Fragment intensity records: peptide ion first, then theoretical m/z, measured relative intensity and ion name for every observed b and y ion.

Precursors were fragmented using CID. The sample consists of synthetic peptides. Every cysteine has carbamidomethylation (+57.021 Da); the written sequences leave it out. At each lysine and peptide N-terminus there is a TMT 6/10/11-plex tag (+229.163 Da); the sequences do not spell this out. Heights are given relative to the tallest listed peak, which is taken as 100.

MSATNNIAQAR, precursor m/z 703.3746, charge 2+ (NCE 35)
246.156 [3] = y2
361.211 [36] = b1
374.215 [5] = y3
393.714 [1] = y7++
445.252 [13] = y4
448.243 [29] = b2
519.280 [27] = b3
558.336 [12] = y5
620.328 [18] = b4
672.379 [20] = y6
734.370 [17] = b5
786.422 [21] = y7
848.413 [62] = b6
887.469 [35] = y8
958.506 [32] = y9
961.497 [45] = b7
1032.535 [38] = b8
1045.538 [100] = y10
1160.593 [18] = b9
1231.630 [20] = b10

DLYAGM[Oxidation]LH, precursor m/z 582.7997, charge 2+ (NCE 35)
269.161 [13] = y2
345.197 [9] = b1
410.705 [1] = y7++
416.196 [3] = y3
458.281 [5] = b2
473.218 [8] = y4
544.255 [6] = y5
621.345 [15] = b3
692.382 [15] = b4
707.318 [4] = y6
749.403 [21] = b5
820.402 [5] = y7
896.439 [48] = b6
1009.523 [100] = b7

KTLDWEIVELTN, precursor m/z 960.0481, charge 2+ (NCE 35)
587.428 [1] = b1
616.358 [21] = b6++
672.900 [32] = b7++
688.476 [1] = b2
722.434 [25] = b8++
786.956 [100] = b9++
801.560 [1] = b3
843.498 [34] = b10++
894.021 [30] = b11++
916.587 [15] = b4
1003.509 [2] = y8
1102.666 [2] = b5
1231.709 [4] = b6
1344.793 [6] = b7
1443.861 [6] = b8
1572.904 [2] = b9

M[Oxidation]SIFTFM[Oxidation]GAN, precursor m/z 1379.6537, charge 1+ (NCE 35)
464.238 [3] = b2
577.322 [16] = b3
724.390 [24] = b4
803.339 [7] = y7
825.438 [26] = b5
916.423 [1] = y8
972.506 [44] = b6
1003.455 [4] = y9
1119.542 [48] = b7
1176.563 [16] = b8
1247.600 [100] = b9

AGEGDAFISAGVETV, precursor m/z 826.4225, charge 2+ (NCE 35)
301.207 [2] = b1
348.177 [7] = y3
358.229 [2] = b2
487.271 [5] = b3
504.266 [10] = y5
544.293 [5] = b4
575.304 [20] = y6
659.320 [7] = b5
662.336 [59] = y7
730.357 [20] = b6
775.420 [46] = y8
877.425 [22] = b7
922.488 [5] = y9
990.509 [100] = b8
1077.541 [27] = b9
1148.578 [32] = b10
1205.600 [10] = b11
1304.668 [34] = b12
1351.638 [2] = y14
1433.711 [10] = b13

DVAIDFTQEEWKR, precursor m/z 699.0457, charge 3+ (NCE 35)
345.197 [8] = b1
359.732 [8] = y3++
424.253 [13] = y4++
444.266 [5] = b2
488.774 [2] = y5++
515.303 [11] = b3
603.327 [9] = y7++
628.387 [8] = b4
676.862 [100] = y8++
718.456 [1] = y3
734.375 [6] = y9++
743.414 [37] = b5
790.917 [3] = y10++
826.436 [14] = y11++
847.499 [4] = y4
875.970 [17] = y12++
890.482 [4] = b6
961.009 [12] = b12++
976.541 [1] = y5
991.530 [1] = b7
1205.648 [1] = y7
1248.631 [2] = b9
1377.674 [2] = b10

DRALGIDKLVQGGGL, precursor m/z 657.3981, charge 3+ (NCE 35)
189.123 [2] = y2
251.153 [6] = b2++
286.671 [4] = b3++
303.166 [4] = y4
343.213 [5] = b4++
345.197 [18] = b1
371.724 [7] = b5++
428.266 [7] = b6++
431.225 [8] = y5
485.780 [100] = b7++
501.298 [4] = b2
530.293 [5] = y6
558.335 [4] = y9++
572.335 [5] = b3
643.377 [15] = y7
664.409 [24] = b8++
685.419 [7] = b4
699.930 [6] = y12++
720.951 [36] = b9++
735.448 [1] = y13++
742.441 [6] = b5
770.485 [76] = b10++
813.499 [54] = y14++
834.514 [65] = b11++
855.525 [10] = b6
863.025 [20] = b12++
891.536 [18] = b13++
920.046 [19] = b14++
970.552 [26] = b7
1000.635 [49] = y8
1115.662 [5] = y9
1285.768 [2] = y11
1469.889 [1] = y13

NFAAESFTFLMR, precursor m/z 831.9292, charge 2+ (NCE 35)
344.213 [61] = b1
419.243 [8] = y3
451.234 [5] = y7++
491.282 [54] = b2
551.273 [1] = y9++
562.319 [68] = b3
566.312 [13] = y4
633.356 [47] = b4
660.326 [4] = y11++
667.360 [19] = y5
762.398 [100] = b5
814.428 [67] = y6
849.430 [27] = b6
901.460 [62] = y7
996.499 [15] = b7
1030.503 [39] = y8
1097.547 [16] = b8
1101.540 [43] = y9
1172.577 [61] = y10
1244.615 [15] = b9
1319.645 [34] = y11
1357.699 [22] = b10
1488.740 [20] = b11

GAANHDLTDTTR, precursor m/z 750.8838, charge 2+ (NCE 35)
353.690 [3] = y6++
358.229 [8] = b2
377.214 [27] = y3
398.201 [3] = b6++
411.204 [3] = y7++
429.266 [3] = b3
454.743 [5] = b7++
479.733 [3] = y8++
492.241 [5] = y4
505.267 [2] = b8++
536.755 [3] = y9++
543.309 [7] = b4
562.780 [7] = b9++
572.273 [3] = y10++
593.289 [5] = y5
663.828 [12] = b11++
680.368 [10] = b5
706.373 [100] = y6
795.395 [53] = b6
821.400 [2] = y7
908.479 [2] = b7
958.459 [8] = y8
1009.526 [3] = b8
1072.502 [3] = y9
1124.553 [45] = b9
1143.539 [5] = y10
1225.601 [3] = b10
1326.649 [7] = b11